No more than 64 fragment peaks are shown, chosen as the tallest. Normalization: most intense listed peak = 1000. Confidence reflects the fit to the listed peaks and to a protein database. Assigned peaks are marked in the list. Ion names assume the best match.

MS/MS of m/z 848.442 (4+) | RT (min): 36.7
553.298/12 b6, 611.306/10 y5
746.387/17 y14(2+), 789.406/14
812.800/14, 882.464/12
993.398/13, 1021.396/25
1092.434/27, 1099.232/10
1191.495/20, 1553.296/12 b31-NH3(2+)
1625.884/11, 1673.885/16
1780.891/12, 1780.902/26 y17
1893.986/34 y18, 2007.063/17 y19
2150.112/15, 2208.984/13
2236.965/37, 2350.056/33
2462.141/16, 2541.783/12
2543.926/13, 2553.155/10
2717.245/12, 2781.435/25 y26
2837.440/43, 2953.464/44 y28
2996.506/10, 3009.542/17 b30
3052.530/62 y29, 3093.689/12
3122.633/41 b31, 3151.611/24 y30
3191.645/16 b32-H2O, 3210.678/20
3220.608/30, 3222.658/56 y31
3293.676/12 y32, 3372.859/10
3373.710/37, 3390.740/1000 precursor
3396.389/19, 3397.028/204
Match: PAAVVDGHDQVTGHIISTTIGGKNGEPKQTISY 90%
Monoisotopic mass: 3389.7215 Da | Share of listed intensity explained: 66% | Cleavages seen: 14 of 32 | Precursor neutral mass: 3389.739 Da | Residues whose order the peaks leave open: H8-H14, S17-T19, I20-K28, Q29-T30, S32-Y33

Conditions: Sample organism: Arabidopsis thaliana. The proteins were cleaved with chymotrypsin.